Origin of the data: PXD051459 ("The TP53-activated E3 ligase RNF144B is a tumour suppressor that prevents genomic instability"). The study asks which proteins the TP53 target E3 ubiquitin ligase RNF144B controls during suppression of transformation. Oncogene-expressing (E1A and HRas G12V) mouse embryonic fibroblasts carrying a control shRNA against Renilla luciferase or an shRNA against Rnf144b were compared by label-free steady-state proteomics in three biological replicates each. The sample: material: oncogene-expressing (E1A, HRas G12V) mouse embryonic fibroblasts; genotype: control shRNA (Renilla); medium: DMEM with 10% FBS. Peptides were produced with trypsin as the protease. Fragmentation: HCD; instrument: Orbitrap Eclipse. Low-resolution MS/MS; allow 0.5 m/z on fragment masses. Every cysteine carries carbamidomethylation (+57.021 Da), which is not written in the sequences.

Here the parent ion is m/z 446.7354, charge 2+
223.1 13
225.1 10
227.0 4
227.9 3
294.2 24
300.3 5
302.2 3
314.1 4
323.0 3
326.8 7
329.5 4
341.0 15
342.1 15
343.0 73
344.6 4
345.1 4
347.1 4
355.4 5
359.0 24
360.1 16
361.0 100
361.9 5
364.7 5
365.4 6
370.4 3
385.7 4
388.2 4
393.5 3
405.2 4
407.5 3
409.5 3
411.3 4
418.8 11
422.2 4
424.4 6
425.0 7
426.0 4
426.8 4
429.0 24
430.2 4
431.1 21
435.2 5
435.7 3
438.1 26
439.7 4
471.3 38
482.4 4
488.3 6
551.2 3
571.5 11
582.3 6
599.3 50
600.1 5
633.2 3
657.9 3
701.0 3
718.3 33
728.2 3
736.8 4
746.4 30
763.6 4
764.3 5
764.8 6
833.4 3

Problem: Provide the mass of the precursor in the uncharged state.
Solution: 891.456 Da, from (m/z − 1.00728) × 2.

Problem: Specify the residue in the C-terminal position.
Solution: Lysine, K.

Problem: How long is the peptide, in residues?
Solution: Residue count: 7.

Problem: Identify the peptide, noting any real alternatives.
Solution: RNAEQFK [95%]

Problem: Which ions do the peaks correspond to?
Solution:
y2 294.2
a3 314.1
b3 342.1
y3 422.2
b4 471.3
b5-NH3 582.3
b5 599.3
b6 746.4

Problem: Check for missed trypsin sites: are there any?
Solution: The enzyme failed to cut after R1, giving a count of 1.

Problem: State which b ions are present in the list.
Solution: b3, b4, b5 and b6.